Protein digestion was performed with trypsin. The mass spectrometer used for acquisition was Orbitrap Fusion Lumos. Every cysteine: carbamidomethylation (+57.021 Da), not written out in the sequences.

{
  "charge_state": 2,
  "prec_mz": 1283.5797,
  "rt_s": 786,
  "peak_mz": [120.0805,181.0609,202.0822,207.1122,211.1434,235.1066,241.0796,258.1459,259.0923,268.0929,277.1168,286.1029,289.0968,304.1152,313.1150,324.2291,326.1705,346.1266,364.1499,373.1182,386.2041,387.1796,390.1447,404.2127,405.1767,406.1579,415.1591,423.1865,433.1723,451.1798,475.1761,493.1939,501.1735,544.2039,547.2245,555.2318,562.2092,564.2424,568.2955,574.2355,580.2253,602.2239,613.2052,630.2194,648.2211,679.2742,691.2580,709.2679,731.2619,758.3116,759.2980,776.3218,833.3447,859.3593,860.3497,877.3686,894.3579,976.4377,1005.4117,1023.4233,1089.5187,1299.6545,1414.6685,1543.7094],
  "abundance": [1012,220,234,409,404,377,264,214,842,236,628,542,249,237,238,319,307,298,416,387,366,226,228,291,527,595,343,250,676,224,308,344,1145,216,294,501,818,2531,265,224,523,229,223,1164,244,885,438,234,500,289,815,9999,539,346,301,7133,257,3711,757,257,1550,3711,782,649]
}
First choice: ESSFEESNIEDPLIVTPDCQEK (high)
Formula: C108H168N26O44S | Error: +0.8 ppm | Intensity explained: 89% | Backbone bonds with an ion: 14 of 21 | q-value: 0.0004 | Measured neutral mass: 2565.145 Da | Residues the ladder does not order: E1-S3, S7-I9, P12-L13, Q20-K22
Marked peaks: imm. F = 120.0805; int SN = 202.0822; int SF-CO = 207.1122; int PL = 211.1434; int SF = 235.1066; int EE-H2O = 241.0796; y2-H2O = 258.1459; int EE = 259.0923; int FE = 277.1168; b3-H2O = 286.1029; int CQ = 289.0968; b3 = 304.1152; int PLI = 324.2291; int DPL = 326.1705; int SFE = 364.1499; int PDC = 373.1182; y3-H2O = 386.2041; y3 = 404.2127; int FEE = 406.1579; a4 = 423.1865; b4-H2O = 433.1723; b4 = 451.1798; int SFEE = 493.1939; int PDCQ = 501.1735; y4-NH3 = 547.2245; b5-H2O = 562.2092; y4 = 564.2424; b5 = 580.2253; int PDCQE = 630.2194; y5 = 679.2742; b6-H2O = 691.2580; b6 = 709.2679; y6-H2O = 758.3116; y6-NH3 = 759.2980; y6 = 776.3218; y7-H2O = 859.3593; y7-NH3 = 860.3497; y7 = 877.3686; y8 = 976.4377; b9-H2O = 1005.4117; b9 = 1023.4233; y9 = 1089.5187; y11 = 1299.6545; y12 = 1414.6685; y13 = 1543.7094